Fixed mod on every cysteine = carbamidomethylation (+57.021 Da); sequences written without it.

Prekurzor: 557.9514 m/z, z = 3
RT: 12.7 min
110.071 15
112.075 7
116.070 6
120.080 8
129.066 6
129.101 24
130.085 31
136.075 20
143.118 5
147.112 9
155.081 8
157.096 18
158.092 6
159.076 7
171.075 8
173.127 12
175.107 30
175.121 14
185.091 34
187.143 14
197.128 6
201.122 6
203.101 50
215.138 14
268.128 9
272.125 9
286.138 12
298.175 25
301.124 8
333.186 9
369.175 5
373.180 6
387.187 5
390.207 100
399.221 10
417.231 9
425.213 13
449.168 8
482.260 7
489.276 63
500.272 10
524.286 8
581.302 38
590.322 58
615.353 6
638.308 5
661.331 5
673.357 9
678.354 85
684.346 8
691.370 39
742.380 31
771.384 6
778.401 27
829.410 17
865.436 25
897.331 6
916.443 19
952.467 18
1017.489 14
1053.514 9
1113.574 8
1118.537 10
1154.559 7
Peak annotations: y1 +R 175.121; y3 +SA 333.186; y4 +G 390.207; y5 +V 489.276; y6 +T 590.322; y7 +T 691.370; y8 +S 778.401; y9 +S 865.436; y10 +S 952.467; y11 +T 1053.514; y12 +T 1154.559; b2 +TT 203.101; b4 +IT 417.231; y1-NH3 158.092; y4-NH3 373.180; y7-H2O 673.357; b2-H2O 185.091; b3-H2O 298.175; b4-H2O 399.221; b5-H2O 500.272; a2 175.107; int VG-CO 129.101; int VG 157.096; int SA 159.076; int TV-CO 173.127; int TI-CO 187.143; int TI-H2O 197.128; int TV 201.122; int TI 215.138
Leading candidate: TTITTTTSSSTTVGSAR
Match confidence: 99%
Modifications: none
Error: +0.1 ppm
Intensity explained: 59%
Bond coverage: 13 of 16
Protein: Myeloid-associated differentiation marker (Myadm, O35682)
Residues: 8-24
Species: Mus musculus
Neutral mass: 1670.832 Da

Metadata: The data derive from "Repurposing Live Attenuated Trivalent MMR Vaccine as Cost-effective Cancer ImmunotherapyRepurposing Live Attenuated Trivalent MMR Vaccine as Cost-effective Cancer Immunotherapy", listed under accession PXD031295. The biological material was derived from Mus musculus. The study tests whether intratumoral injection of the trivalent live attenuated measles, mumps and rubella vaccine controls tumors in syngeneic mouse models of hepatocellular and colorectal cancer. Subcutaneous Hepa 1-6 tumors treated with PBS or MMR were harvested at day 28, formalin-fixed and paraffin-embedded, and profiled by transcriptomics and label-free proteomics. Recorded for this sample: strain: Hepa 1-6 syngeneic tumor; material: tumor tissue, formalin-fixed paraffin-embedded. The proteins were cleaved with trypsin. The spectra were recorded on Orbitrap Exploris 480.